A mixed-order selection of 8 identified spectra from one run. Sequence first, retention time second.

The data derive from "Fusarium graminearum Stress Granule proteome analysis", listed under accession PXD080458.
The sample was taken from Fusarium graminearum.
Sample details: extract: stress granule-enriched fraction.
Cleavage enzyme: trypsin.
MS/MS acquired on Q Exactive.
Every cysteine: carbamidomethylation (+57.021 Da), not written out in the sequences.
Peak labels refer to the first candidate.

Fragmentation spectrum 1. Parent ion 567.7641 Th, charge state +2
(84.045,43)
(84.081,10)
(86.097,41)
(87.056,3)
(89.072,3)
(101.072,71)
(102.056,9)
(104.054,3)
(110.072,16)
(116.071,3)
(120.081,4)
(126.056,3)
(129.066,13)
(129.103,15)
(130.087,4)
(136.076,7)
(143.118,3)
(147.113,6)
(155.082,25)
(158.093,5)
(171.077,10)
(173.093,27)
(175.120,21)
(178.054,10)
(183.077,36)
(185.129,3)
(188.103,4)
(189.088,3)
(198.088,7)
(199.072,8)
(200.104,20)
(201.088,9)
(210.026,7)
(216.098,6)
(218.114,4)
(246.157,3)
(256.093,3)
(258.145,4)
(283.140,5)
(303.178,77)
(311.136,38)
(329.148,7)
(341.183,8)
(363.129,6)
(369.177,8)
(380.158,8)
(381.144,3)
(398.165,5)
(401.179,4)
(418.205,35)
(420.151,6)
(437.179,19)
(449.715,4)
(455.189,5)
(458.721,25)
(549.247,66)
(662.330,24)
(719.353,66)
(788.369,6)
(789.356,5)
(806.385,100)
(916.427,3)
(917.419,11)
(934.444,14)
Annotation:
- y1, 175.120
- y2, 246.157
- y3, 303.178
- y4, 418.205
- y5, 549.247
- y6, 662.330
- y7, 719.353
- y8, 806.385
- y9, 934.444
- b2, 201.088
- b3, 329.148
- y1-NH3, 158.093
- y4-NH3, 401.179
- y8-H2O, 788.369
- y8-NH3, 789.356
- y9-H2O, 916.427
- y9-NH3, 917.419
- y9-H2O 2+, 458.721
- b2-H2O, 183.077
- b3-H2O, 311.136
- b4-H2O, 398.165
- b5-H2O, 455.189
- a1, 102.056
- a2, 173.093
- int GA, 129.066
- int QS-CO, 188.103
- int QS-H2O, 198.088
- int AQ, 200.104
- int QS, 216.098
- int SGL, 258.145
- imm E-H2O, 84.045
- imm L/I, 86.097
- imm Q, 101.072
- imm M, 104.054
Ranking:
1. EAQSGLMDGAR: 99%
Elution time: 22.0 minutes

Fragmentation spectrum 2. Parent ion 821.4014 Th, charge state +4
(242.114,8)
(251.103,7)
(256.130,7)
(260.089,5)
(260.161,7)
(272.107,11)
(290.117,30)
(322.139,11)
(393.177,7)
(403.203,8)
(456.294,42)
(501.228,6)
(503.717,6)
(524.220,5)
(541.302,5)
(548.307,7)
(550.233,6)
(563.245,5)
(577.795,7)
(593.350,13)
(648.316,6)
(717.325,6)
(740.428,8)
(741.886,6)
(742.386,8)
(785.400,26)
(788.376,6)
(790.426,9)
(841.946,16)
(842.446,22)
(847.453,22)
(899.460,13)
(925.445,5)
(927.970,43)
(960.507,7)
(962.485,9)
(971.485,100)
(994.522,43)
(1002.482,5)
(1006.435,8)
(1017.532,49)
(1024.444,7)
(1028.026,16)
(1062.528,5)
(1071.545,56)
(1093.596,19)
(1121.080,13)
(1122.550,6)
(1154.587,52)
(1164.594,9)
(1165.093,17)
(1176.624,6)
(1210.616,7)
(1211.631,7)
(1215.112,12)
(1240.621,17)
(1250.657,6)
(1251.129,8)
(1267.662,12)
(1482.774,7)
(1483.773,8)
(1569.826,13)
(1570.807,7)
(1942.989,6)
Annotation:
- y4, 456.294
- y5, 593.350
- y6, 740.428
- y8, 960.507
- y9, 1017.532
- y10, 1154.587
- y10 2+, 577.795
- y11, 1267.662
- y13, 1482.774
- y13 2+, 741.886
- y14 2+, 785.400
- y15 2+, 841.946
- y16 2+, 899.460
- y17 2+, 927.970
- y18 2+, 971.485
- y19 2+, 1028.026
- y20 2+, 1071.545
- y21 2+, 1121.080
- y22 2+, 1164.594
- y23 2+, 1215.112
- b3, 290.117
- b5, 524.220
- y18-H2O 2+, 962.485
- y20-H2O 2+, 1062.528
- b3-H2O, 272.107
- b11-H2O, 1024.444
- int SY, 251.103
- int SGD, 260.089
- int SYA, 322.139
- y13 2+ iso1, 742.386
- y15 2+ iso1, 842.446
- y22 2+ iso1, 1165.093
- y13 iso1, 1483.773
Ranking:
1. AMSYASTAATSVSISGDISSQLHGGYFHPLAR: 99%
Elution time: 53.7 minutes

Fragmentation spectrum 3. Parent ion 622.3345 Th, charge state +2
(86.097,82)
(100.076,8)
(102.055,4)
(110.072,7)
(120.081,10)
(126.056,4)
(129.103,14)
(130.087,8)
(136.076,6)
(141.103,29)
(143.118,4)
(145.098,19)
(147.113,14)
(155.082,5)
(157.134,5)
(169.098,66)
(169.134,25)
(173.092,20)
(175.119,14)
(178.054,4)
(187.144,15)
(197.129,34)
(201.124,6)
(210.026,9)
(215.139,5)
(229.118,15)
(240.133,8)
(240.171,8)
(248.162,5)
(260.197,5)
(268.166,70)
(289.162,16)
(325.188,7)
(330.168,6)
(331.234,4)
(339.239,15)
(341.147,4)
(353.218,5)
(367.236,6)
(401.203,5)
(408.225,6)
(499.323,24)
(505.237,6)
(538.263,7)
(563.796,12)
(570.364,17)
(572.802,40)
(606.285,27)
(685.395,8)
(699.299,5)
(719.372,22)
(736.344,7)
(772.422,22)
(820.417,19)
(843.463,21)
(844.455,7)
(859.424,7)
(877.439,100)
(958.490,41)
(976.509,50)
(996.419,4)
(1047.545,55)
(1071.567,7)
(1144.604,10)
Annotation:
- y1, 175.119
- y2, 289.162
- y4, 505.237
- y5, 606.285
- y6, 719.372
- y7, 820.417
- y8, 877.439
- y9, 976.509
- y10, 1047.545
- y11, 1144.604
- y11 2+, 572.802
- b2, 197.129
- b3, 268.166
- b4, 367.236
- y8-H2O, 859.424
- y9-H2O, 958.490
- y11-H2O 2+, 563.796
- a2, 169.134
- a3, 240.171
- a4, 339.239
- int PA-CO, 141.103
- int PA, 169.098
- int TL-CO, 187.144
- int TL, 215.139
- int PAVG, 325.188
- imm L/I, 86.097
- imm E, 102.055
Ranking:
1. VPAVGTLTSENR: 99%
Elution time: 30.0 minutes

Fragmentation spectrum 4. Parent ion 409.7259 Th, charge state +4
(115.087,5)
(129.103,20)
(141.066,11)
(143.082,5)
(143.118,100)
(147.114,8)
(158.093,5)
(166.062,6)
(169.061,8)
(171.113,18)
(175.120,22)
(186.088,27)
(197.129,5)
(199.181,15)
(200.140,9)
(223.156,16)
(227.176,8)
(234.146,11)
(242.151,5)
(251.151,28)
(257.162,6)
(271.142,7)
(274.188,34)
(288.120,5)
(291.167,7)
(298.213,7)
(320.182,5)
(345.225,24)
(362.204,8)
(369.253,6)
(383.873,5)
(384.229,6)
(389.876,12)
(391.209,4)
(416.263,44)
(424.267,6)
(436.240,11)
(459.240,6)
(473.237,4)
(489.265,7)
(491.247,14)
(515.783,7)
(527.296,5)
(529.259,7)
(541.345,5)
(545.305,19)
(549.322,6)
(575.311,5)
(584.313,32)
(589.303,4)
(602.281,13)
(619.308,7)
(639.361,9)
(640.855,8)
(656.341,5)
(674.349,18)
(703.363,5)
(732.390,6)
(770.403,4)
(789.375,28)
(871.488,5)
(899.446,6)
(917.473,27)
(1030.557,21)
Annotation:
- y1, 175.120
- y2, 274.188
- y3, 345.225
- y4, 416.263
- y5, 545.305
- y6, 674.349
- y7, 789.375
- y8, 917.473
- y8 2+, 459.240
- y9, 1030.557
- y9 2+, 515.783
- y10 2+, 584.313
- y10 3+, 389.876
- y11 2+, 640.855
- y13 3+, 489.265
- b2, 171.113
- b3, 242.151
- b8 2+, 424.267
- y1-NH3, 158.093
- y2-NH3, 257.162
- y5-H2O, 527.296
- y6-H2O, 656.341
- y10-H2O 2+, 575.311
- a2, 143.118
- int AA-CO, 115.087
- int AA, 143.082
- int AN, 186.088
- int IH-CO, 223.156
- int IH, 251.151
Ranking:
1. GLANIHLKDEEAAVR: 99%
Apparently also in the isolation window: LIAAQLQEAGSK/3 at m/z 410.23, with y1 147.114, b2 227.176, y2 234.146, y3 291.167, b3 298.213, y4 362.204, b4 369.253, y5 491.247, y6 619.308, y7 732.390
Elution time: 30.9 minutes

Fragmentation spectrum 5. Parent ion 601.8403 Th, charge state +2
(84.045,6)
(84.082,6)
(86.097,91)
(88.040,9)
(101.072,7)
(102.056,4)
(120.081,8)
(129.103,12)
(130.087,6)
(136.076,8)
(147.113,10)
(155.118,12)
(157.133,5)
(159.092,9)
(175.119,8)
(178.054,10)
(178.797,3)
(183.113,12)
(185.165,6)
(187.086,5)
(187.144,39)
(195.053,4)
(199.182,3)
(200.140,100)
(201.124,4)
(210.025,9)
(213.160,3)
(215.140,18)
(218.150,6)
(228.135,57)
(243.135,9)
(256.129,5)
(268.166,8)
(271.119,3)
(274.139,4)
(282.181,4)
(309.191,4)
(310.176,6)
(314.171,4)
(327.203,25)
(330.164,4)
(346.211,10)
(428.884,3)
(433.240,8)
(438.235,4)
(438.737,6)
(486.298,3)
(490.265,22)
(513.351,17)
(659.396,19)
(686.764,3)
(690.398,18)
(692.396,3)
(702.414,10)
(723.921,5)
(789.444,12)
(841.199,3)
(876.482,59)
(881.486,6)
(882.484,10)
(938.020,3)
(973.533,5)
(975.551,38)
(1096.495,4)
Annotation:
- y1, 147.113
- y2, 218.150
- y4, 346.211
- y5, 433.240
- y6, 490.265
- y8, 702.414
- y9, 789.444
- y10, 876.482
- y10 2+, 438.737
- y11, 975.551
- b2, 228.135
- b3, 327.203
- y1-H2O, 129.103
- y1-NH3, 130.087
- y2-NH3, 201.124
- b3-H2O, 309.191
- b3-NH3, 310.176
- a2, 200.140
- int LV-CO, 185.165
- int LV, 213.160
- int VSS-H2O, 256.129
- int VSS, 274.139
- imm K-NH3, 84.082
- imm L/I, 86.097
Ranking:
1. NLVSSVLGSGAAK: 99%
Elution time: 45.1 minutes

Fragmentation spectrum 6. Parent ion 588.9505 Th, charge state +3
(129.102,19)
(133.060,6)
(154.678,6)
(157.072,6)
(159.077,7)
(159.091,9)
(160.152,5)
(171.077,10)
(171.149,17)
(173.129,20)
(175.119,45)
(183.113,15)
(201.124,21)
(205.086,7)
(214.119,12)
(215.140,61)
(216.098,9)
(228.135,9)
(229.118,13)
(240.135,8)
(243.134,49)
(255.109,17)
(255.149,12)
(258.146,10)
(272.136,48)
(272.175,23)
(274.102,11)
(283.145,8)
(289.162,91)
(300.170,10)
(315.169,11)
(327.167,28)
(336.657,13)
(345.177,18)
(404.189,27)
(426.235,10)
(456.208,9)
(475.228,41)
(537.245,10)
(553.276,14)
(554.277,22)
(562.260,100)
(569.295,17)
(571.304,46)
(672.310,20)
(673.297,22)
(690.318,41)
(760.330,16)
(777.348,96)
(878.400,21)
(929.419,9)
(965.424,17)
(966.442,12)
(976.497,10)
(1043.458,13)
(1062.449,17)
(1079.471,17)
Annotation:
- y1, 175.119
- y2, 289.162
- y3, 404.189
- y4, 475.228
- y5, 562.260
- y6, 690.318
- y7, 777.348
- y8, 878.400
- y9, 965.424
- y10, 1079.471
- b2, 243.134
- y2-NH3, 272.136
- y6-H2O, 672.310
- y6-NH3, 673.297
- y6-H2O 2+, 336.657
- y7-NH3, 760.330
- y10-NH3, 1062.449
- b6-H2O, 569.295
- a2, 215.140
- int SA, 159.077
- int VT-CO, 173.129
- int VT-H2O, 183.113
- int VT, 201.124
- int VN, 214.119
- int SQ, 216.098
- int GVT-H2O, 240.135
- int GVT, 258.146
- int ESG, 274.102
- int TVN, 315.169
- int SGVT, 345.177
Ranking:
1. LESGVTVNSTSQSADNR: 99%
Elution time: 21.2 minutes

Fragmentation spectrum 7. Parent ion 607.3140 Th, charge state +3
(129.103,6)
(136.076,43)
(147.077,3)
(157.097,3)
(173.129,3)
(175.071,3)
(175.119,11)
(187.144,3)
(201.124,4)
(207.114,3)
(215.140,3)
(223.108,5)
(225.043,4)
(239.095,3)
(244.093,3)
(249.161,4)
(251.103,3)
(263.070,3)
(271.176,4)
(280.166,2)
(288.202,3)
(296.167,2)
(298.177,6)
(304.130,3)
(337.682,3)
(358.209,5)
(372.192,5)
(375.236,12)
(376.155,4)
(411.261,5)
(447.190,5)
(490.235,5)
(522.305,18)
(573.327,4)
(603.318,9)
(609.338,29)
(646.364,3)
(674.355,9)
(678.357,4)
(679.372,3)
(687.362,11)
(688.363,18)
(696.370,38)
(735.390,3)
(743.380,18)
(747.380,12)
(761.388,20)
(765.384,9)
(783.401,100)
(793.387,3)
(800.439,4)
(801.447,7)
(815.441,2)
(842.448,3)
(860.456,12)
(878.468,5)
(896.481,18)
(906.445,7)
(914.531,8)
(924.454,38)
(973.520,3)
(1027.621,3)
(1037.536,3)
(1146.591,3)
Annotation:
- y1, 175.119
- y2, 288.202
- y3, 375.236
- y4, 522.305
- y5, 609.338
- y6, 696.370
- y7, 783.401
- y8, 896.481
- y10, 1146.591
- b4, 490.235
- b5, 603.318
- b6, 674.355
- b6 2+, 337.682
- b7, 761.388
- b8, 924.454
- b9, 1037.536
- y2-NH3, 271.176
- y3-NH3, 358.209
- y5-H2O 2+, 296.167
- y6-H2O, 678.357
- y7-H2O, 765.384
- y8-H2O, 878.468
- b7-H2O, 743.380
- b7-H2O 2+, 372.192
- b8-CH4SO, 860.456
- b8-H2O, 906.445
- a6, 646.364
- int SS-CO, 147.077
- int LS-CO, 173.129
- int SS, 175.071
- int LS, 201.124
- int SY-CO, 223.108
- int SY, 251.103
- int DM[+15.9949], 263.070
- int DM[+15.9949]L, 376.155
- int DM[+15.9949]LA, 447.190
- imm Y, 136.076
Ranking:
1. KVDM[+15.9949]LASYLSSSFSLR: 99%
Apparently also in the isolation window: SPILLPWQTR/2 at m/z 605.85, with b3 298.177, b4 411.261, y5 687.362, y6 800.439
Elution time: 53.9 minutes

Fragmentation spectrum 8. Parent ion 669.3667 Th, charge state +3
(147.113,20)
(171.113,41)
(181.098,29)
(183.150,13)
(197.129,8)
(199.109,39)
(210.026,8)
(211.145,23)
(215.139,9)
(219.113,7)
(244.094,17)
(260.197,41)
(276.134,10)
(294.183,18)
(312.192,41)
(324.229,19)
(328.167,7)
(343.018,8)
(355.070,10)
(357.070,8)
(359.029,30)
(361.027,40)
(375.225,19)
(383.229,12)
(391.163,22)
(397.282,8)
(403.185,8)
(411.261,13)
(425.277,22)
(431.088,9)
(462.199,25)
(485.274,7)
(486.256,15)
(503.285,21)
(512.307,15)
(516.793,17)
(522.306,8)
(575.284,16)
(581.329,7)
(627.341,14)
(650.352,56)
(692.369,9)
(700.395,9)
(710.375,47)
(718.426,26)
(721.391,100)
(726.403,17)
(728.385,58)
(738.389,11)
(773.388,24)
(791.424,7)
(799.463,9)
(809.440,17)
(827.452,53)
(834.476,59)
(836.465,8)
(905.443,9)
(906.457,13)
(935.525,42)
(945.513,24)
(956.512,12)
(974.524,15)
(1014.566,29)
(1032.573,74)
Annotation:
- y1, 147.113
- y2, 260.197
- y3, 375.225
- y4, 503.285
- y5, 650.352
- y6, 721.391
- y7, 834.476
- y8, 935.525
- y9, 1032.573
- y9 2+, 516.793
- b2, 199.109
- b3, 312.192
- b4, 425.277
- b5, 512.307
- b7, 728.385
- b8, 827.452
- b9, 974.524
- y4-H2O, 485.274
- y4-NH3, 486.256
- y9-H2O, 1014.566
- b2-H2O, 181.098
- b3-H2O, 294.183
- b6-H2O, 581.329
- b7-H2O, 710.375
- b8-H2O, 809.440
- b9-H2O, 956.512
- a2, 171.113
- a4, 397.282
- a7, 700.395
- a8, 799.463
- int PL-CO, 183.150
- int TI-H2O, 197.129
- int PL, 211.145
- int TI, 215.139
- int AF, 219.113
- int QD, 244.094
- int FQ, 276.134
- int PLL, 324.229
- int PTIA, 383.229
- int FQD, 391.163
- int SSEV, 403.185
- int PLLS, 411.261
- int AFQD, 462.199
- int PLLSSE, 627.341
Ranking:
1. TPLLSSEVFPTIAFQDIK: 98%
Elution time: 66.4 minutes